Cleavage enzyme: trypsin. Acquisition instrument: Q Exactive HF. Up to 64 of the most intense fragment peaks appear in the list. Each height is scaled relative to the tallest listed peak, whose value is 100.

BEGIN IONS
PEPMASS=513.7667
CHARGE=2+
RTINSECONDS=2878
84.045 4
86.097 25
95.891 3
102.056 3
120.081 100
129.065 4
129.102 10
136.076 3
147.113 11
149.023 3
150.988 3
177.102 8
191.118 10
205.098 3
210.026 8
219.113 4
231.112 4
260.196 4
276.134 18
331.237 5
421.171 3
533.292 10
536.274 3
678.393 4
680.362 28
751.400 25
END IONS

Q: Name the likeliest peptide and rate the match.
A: AGFAFSDALK (0.99)

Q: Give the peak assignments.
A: {"imm(F)": 120.081, "y6": 680.362, "y7": 751.400, "imm(L/I)": 86.097, "b3": 276.134, "y1": 147.113, "int. FA-CO": 191.118, "y5": 533.292, "y1-H2O": 129.102, "int. GF-CO": 177.102, "y3": 331.237, "b2": 129.065, "y2": 260.196, "int. FA": 219.113, "int. GF": 205.098, "int. AFSD": 421.171}

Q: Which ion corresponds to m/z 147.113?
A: The signal at m/z 147.113 is annotated y1: the last residue (K), charge 1+.